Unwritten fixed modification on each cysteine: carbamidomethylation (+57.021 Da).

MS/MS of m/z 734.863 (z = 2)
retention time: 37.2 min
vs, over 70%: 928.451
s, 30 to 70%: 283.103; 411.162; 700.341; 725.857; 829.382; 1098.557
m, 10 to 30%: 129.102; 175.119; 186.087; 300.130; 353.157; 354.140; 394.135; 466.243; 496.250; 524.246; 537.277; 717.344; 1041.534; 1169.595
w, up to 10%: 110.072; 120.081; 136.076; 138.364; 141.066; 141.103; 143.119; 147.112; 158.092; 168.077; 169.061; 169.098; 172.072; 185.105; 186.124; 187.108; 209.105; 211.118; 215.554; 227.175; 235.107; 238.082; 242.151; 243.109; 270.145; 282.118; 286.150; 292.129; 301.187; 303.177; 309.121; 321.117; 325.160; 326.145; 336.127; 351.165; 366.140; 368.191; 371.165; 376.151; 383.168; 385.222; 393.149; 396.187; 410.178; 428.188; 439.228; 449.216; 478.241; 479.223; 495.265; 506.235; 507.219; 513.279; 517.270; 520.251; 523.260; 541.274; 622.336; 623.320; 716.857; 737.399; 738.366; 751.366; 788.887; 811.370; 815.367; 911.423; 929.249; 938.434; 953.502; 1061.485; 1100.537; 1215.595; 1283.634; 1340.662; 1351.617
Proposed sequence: QGNAGIVEYAYQR, 0.99
Molecular formula: C64H97N19O21 | Explained intensity: 80% | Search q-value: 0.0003 | Residues whose order the peaks leave open: none
Ion assignments: 928.451 y7; 1098.557 y9; 725.857 p-H2O 2+; 829.382 y6; 411.162 b5-NH3; 283.103 b3-NH3; 700.341 y5; 354.140 b4-NH3; 1041.534 y8; 186.087 b2; 1169.595 y10; 300.130 b3; 524.246 b6-NH3; 175.119 y1; 537.277 y4; 466.243 y3; 353.157 b4-H2O; 1283.634 y11; 168.077 b2-H2O; 282.118 b3-H2O; 371.165 b4; 1340.662 y12; 169.061 b2-NH3; 303.177 y2; 243.109 int. GNA; 523.260 b6-H2O; 158.092 a2; 136.076 imm Y; 410.178 b5-H2O; 811.370 y6-H2O; 541.274 b6; 623.320 b7-NH3; 751.366 b8-H2O; 449.216 y3-NH3; 513.279 a6; 428.188 b5; 286.150 y2-NH3; 520.251 y4-NH3; 911.423 y7-NH3; 242.151 int. AGI; 292.129 int. YQ; 172.072 int. GN; 235.107 int. YA; 622.336 b7-H2O

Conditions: Digested with trypsin. The peptides were measured on Q Exactive HF.